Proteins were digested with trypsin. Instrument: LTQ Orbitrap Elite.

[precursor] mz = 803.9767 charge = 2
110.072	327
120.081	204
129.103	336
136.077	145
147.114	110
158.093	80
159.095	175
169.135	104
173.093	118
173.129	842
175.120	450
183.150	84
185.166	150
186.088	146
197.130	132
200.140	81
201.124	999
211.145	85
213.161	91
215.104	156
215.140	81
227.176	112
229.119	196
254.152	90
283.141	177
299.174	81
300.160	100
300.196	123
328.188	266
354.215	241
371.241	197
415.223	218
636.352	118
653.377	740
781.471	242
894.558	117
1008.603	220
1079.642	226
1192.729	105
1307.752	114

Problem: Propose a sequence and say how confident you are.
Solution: {"SLVDLANLKPGQPVR": 0.99}

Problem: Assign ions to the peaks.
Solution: b_2 at 201.124; a_2 at 173.129; y_6 at 653.377; y_1 at 175.120; LVD internal at 328.188; y_7 at 781.471; y_3-17 at 354.215; y_10 at 1079.642; y_9 at 1008.603; b_4 at 415.223; y_3 at 371.241; DL internal at 229.119; PGQ internal at 283.141; VD internal at 215.104; LV-28 internal at 185.166; AN internal at 186.088; PV internal at 197.130; b_3 at 300.196; y_6-17 at 636.352; y_8 at 894.558; y_12 at 1307.752; y_11 at 1192.729; PV-28 internal at 169.135; LV internal at 213.161; LAN internal at 299.174; y_1-17 at 158.093

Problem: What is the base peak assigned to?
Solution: Peak at m/z 201.124, assigned b_2: the first 2 residues (SL), charge 1+.